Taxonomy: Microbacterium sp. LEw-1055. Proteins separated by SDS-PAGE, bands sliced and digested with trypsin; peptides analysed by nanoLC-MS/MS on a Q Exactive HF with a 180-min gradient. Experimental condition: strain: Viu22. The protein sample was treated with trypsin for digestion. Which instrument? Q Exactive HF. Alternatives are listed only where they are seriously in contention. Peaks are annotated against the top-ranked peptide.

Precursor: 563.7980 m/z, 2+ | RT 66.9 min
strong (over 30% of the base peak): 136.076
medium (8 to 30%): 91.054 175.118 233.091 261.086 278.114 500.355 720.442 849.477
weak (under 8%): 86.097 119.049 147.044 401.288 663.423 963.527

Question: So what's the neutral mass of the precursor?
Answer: In daltons, 1125.581, from (m/z − 1.00728) × 2.

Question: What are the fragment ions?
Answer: 86.10 is Imm-L/I, 136.08 is Imm-Y, 175.12 is y(1), 261.09 is b(2)-NH3, 278.11 is b(2), 401.29 is y(3), 500.36 is y(4), 663.42 is y(5), 720.44 is y(6), 849.48 is y(7), 963.53 is y(8)

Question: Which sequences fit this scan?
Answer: YNEGYVLLR (near certain)

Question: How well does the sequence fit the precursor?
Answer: The calculated value is m/z 563.7982, and the resulting error is -0.4 ppm.

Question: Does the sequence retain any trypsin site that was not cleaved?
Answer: Missed cleavages: none.

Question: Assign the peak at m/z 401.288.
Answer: m/z 401.288 is assigned as y(3), that is, the last 3 residues (LLR), charge 1+.